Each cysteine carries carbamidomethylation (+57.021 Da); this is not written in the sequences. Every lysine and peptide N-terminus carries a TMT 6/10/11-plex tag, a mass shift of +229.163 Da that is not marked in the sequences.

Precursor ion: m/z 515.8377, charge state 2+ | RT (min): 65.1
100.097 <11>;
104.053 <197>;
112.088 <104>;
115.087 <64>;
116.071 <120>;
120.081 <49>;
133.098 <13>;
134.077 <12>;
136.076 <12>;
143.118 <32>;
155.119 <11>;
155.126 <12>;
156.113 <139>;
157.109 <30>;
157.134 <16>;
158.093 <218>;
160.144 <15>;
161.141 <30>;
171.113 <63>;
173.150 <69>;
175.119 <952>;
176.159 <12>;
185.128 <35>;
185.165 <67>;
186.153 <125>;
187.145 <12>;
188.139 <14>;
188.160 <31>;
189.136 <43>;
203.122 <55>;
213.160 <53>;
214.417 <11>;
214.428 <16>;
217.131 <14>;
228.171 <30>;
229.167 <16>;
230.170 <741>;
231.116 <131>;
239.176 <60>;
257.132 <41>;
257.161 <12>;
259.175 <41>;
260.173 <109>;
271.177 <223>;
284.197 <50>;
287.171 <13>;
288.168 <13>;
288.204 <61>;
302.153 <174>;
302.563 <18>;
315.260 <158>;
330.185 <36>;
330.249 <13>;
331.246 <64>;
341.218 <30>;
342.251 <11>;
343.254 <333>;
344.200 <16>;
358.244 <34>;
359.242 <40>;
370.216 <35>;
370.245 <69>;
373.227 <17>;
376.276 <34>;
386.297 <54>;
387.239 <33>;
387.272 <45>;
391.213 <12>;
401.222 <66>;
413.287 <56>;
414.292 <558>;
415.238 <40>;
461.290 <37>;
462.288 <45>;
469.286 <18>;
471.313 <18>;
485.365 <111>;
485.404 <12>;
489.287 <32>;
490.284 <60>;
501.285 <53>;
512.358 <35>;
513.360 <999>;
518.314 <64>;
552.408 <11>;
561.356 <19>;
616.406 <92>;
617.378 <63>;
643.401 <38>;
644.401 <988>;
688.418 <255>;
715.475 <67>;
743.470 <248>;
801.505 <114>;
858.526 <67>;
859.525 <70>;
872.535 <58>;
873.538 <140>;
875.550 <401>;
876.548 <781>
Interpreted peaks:
ion	m/z
imm M	104.053
imm R-NH3	112.088
internal-AV-CO	143.118
y1-H2O	157.109
y1-NH3	158.093
internal-AV	171.113
y1	175.119
internal-VL-CO	185.165
internal-VM-CO	203.122
internal-VL	213.160
tag ion	230.170
internal-VM	231.116
y2-NH3	271.177
y2	288.204
internal-AVM	302.153
a1	315.260
internal-VMV	330.185
b1	343.254
internal-MVL	344.200
y3-NH3	370.245
a2	386.297
y3	387.272
internal-AVMV	401.222
b2	414.292
a3	485.365
y4-NH3	501.285
b3	513.360
y4	518.314
a4	616.406
y5	617.378
b4	644.401
y6	688.418
a5	715.475
b5	743.470
Best candidate: LAVMVLR, probability 99%
Mods: only the fixed ones
Calculated monoisotopic mass: 1029.6572 Da
Bond coverage: 6 of 6
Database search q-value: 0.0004
Species: Escherichia coli
Neutral mass: 1029.661 Da
Order not fixed by the main ion series: none

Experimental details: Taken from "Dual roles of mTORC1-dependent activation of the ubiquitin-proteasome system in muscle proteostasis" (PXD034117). The biological source of the sample is Mus musculus. Experimental condition: material: skeletal muscle. The digest was prepared with trypsin. Acquisition instrument: Q Exactive HF.